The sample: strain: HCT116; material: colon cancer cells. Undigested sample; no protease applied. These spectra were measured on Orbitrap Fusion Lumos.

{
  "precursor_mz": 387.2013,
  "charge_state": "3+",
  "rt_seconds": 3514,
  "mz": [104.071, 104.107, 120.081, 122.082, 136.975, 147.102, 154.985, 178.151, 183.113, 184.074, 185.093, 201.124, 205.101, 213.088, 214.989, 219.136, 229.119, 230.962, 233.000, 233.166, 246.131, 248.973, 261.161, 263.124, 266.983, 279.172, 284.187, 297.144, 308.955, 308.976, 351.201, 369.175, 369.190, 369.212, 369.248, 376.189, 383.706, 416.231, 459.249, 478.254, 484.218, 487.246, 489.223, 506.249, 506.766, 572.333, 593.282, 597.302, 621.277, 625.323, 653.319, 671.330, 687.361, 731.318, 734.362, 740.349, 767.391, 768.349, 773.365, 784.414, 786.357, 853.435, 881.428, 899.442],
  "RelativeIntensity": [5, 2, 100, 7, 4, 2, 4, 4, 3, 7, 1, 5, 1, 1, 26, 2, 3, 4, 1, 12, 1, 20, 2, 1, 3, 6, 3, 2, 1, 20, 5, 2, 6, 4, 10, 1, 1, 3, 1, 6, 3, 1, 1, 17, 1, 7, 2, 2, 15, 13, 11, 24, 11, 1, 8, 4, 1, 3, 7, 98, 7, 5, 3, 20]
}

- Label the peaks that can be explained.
  120.081: F immonium; 185.093: internal-DP-CO; 201.124: internal-LD-CO; 213.088: internal-DP; 229.119: internal-LD; 233.166: a2; 261.161: b2; 279.172: y2; 369.190: internal-PDR; 376.189: b3; 383.706: y6-H2O 2+; 416.231: y3; 484.218: internal-DPDR; 506.249: internal-PDRH; 506.766: y8 2+; 572.333: y4; 653.319: internal-PDRHF; 687.361: y5; 767.391: y6-NH3; 784.414: y6; 853.435: a7; 881.428: b7; 899.442: y7

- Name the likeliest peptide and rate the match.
  1. FLDPDRHFL [99%]

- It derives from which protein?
  Protein FAM83H (FAM83H, Q6ZRV2), residues 343 to 351.

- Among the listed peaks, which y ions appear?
  y2, y3, y4, y5, y6, y7 and y8.

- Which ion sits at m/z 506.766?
  The m/z 506.766 peak is y8 2+, meaning the last 8 residues (LDPDRHFL), charge 2+.